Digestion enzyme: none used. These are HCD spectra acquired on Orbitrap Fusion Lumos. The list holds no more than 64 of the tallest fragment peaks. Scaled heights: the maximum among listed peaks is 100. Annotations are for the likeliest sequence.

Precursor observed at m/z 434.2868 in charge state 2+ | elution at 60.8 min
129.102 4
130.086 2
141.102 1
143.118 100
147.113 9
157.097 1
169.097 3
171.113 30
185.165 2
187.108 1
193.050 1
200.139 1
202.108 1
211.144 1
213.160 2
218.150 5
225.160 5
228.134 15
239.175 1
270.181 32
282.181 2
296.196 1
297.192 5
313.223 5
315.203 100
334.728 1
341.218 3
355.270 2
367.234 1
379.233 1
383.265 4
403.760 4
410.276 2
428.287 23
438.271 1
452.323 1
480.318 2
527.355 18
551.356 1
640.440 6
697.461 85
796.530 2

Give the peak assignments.
m/z 147.11: y1 +K
m/z 218.15: y2 +A
m/z 315.20: y3 +P
m/z 428.29: y4 +L
m/z 527.36: y5 +V
m/z 640.44: y6 +L
m/z 697.46: y7 +G
m/z 796.53: y8 +V
m/z 171.11: b2 +AV
m/z 228.13: b3 +G
m/z 341.22: b4 +L
m/z 129.10: y1-H2O
m/z 130.09: y1-NH3
m/z 297.19: y3-H2O
m/z 410.28: y4-H2O
m/z 143.12: a2
m/z 200.14: a3
m/z 313.22: a4
m/z 141.10: internal PA-CO
m/z 157.10: internal VG
m/z 169.10: internal PA
m/z 185.17: internal LV-CO
m/z 211.14: internal LP
m/z 213.16: internal LV
m/z 270.18: internal VGL
m/z 282.18: internal LPA
m/z 383.27: internal GLVL

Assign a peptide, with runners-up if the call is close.
AVGLVLPAK (confidence 0.99)